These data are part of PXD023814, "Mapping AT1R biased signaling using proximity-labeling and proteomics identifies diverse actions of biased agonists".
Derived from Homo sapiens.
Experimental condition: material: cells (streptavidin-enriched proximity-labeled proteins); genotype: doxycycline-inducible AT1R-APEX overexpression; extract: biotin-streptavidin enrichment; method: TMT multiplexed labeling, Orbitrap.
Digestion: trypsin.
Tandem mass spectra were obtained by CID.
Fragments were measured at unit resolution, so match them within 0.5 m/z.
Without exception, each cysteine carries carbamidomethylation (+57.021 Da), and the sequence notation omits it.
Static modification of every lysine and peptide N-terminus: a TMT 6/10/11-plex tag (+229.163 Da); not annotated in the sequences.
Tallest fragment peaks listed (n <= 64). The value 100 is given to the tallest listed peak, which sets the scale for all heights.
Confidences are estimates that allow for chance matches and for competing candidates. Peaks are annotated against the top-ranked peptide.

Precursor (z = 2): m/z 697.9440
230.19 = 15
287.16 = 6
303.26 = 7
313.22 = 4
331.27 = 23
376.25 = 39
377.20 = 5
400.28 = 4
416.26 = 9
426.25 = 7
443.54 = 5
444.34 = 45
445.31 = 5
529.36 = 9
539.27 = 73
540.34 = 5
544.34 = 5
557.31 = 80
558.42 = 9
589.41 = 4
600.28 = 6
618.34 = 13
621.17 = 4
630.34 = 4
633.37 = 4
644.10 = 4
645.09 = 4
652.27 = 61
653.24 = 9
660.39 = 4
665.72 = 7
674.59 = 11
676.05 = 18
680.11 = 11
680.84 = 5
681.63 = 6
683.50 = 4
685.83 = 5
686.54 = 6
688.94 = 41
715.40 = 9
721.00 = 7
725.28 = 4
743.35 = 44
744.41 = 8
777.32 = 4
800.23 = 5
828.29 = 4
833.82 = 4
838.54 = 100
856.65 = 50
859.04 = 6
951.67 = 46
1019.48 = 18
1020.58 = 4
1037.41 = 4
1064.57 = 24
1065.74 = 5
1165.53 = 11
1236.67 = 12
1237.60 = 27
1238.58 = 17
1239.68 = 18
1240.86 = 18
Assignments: y1 (376.25), y2 (539.27), y3 (652.27), y4 (838.54), y5 (951.67), y6 (1064.57), b1 (331.27), b2 (444.34), b3 (557.31), b4 (743.35), b5 (856.65), b6 (1019.48), b2-H2O (426.25), b4-H2O (725.28), a1 (303.26), a2 (416.26), a3 (529.36), a4 (715.40), parent-H2O++ (688.94), y1 isotope (377.20), b2 isotope (445.31), y2 isotope (540.34), b3 isotope (558.42), y3 isotope (653.24), b4 isotope (744.41), b6 isotope (1020.58), y6 isotope (1065.74)
Matches:
* TLLWLYK (prob. 0.99)
Mods: only the fixed ones
Explained intensity: 71%
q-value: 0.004
Observed mass: 1393.873 Da